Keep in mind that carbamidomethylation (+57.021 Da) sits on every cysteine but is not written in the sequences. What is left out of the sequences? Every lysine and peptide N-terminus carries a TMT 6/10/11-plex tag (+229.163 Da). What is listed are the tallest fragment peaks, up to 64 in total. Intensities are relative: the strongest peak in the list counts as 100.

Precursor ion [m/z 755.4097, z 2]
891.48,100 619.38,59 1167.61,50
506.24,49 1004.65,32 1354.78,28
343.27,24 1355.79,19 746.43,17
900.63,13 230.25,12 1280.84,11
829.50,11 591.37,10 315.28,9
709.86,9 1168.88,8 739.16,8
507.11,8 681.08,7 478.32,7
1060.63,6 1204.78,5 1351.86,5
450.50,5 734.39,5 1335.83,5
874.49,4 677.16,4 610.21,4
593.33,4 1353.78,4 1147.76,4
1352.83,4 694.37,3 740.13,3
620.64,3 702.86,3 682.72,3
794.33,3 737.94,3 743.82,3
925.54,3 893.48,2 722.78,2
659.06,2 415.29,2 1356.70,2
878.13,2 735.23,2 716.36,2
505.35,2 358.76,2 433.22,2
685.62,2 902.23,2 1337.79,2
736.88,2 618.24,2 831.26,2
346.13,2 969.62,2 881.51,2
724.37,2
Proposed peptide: LYLPLACSGMR - 99%
Intensity explained: 69%; Cleavages seen: 10 of 10; From protein: Narbonolide/10-deoxymethynolide synthase PikA1 (PAPYR_8948, A0ABQ8U9J5); Position in protein: 12811-12821; Species: Paratrimastix pyriformis
Peaks accounted for: [(610.21, "y5"), (794.33, "y7"), (891.48, "y8"), (1004.65, "y9"), (1167.61, "y10"), (343.27, "b1"), (506.24, "b2"), (619.38, "b3"), (829.50, "b5"), (900.63, "b6"), (1060.63, "b7"), (1147.76, "b8"), (1204.78, "b9"), (1335.83, "b10"), (593.33, "y5-17"), (874.49, "y8-17"), (315.28, "a1"), (478.32, "a2"), (591.37, "a3"), (746.43, "prec-18^2+"), (507.11, "b2 iso1")]

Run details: The sample was prepared from Paratrimastix pyriformis. Experimental condition: material: cells; tmt channels: differential centrifugation subcellular fractions (LOPIT). Proteolysis: trypsin. Mass spectrometer Orbitrap Fusion, fragmentation CID. Fragment masses are of low resolution, good to about 0.5 m/z.